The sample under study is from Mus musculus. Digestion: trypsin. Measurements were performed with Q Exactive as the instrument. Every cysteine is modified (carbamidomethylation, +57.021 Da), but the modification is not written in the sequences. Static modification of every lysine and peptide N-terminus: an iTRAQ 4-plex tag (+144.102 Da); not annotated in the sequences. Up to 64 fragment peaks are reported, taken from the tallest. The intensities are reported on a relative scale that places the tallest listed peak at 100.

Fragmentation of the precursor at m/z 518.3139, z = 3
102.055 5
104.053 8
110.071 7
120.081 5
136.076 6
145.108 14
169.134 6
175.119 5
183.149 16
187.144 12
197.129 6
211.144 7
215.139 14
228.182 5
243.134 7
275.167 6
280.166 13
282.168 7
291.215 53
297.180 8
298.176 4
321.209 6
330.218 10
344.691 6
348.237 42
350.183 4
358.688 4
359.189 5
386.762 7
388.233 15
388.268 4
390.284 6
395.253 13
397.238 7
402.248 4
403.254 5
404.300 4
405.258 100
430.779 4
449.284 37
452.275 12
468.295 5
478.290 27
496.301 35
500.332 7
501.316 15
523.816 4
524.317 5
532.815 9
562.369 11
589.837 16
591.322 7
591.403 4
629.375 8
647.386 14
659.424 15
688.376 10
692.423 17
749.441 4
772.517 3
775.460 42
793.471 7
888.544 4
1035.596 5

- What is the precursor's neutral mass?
  The expression (m/z − 1.00728) × 3 evaluates to 1551.920 Da.

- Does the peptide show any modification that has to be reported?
  No.

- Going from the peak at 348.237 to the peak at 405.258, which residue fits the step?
  Peak-to-peak difference 57.021; matches glycine (G), residue mass 57.021.

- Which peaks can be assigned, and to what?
  y1: 291.215
y2: 348.237
y3: 405.258
y5: 647.386
b1: 282.168
b2: 395.253
b3: 496.301
b4++: 297.180
b5: 692.423
b6: 793.471
b6++: 397.238
b8: 1035.596
y3-NH3: 388.233
y4-H2O: 500.332
y4-NH3: 501.316
y5-H2O: 629.375
b3-H2O: 478.290
b6-H2O: 775.460
b7-H2O: 888.544
int. PV-CO: 169.134
int. LT-CO: 187.144
int. PV: 197.129
int. LT: 215.139
int. LE: 243.134
int. TPV-H2O: 280.166
int. TPV: 298.176
Imm-E: 102.055
Imm-H: 110.071
tag ion: 145.108

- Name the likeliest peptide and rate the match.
  1) HLTPVTLELGGK [0.99]

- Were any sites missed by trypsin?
  No missed sites.

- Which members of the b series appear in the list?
  b1, b2, b3, b4, b5, b6 and b8.